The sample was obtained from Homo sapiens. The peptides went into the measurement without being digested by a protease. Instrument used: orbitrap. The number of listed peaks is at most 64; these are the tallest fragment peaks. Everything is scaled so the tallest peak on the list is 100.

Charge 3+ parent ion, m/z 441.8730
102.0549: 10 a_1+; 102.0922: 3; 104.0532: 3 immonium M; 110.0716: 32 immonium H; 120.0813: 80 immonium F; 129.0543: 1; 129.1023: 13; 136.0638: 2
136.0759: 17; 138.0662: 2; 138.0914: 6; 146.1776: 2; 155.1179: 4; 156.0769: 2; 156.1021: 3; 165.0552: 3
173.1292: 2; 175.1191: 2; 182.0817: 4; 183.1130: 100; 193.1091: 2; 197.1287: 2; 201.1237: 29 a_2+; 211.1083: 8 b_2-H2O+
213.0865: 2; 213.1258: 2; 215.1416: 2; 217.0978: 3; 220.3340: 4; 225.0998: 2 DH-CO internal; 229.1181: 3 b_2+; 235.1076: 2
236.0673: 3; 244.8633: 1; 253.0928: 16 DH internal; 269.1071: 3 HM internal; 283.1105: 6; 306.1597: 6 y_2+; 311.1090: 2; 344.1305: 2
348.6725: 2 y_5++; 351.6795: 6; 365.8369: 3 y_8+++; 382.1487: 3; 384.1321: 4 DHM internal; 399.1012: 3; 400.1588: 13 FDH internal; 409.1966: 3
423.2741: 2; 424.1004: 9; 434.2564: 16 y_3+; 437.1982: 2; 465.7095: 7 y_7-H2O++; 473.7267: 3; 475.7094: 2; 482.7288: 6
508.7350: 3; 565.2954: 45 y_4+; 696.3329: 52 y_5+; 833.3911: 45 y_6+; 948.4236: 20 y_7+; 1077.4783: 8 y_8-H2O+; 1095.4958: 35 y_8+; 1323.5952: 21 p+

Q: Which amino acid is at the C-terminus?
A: M, that is, methionine.

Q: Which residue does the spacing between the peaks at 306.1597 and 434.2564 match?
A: The residue mass of lysine (K) is 128.0950, which matches the gap of 128.0967.

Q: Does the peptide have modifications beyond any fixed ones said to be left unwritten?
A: No, none.

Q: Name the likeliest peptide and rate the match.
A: EVFDHMMKRM (high)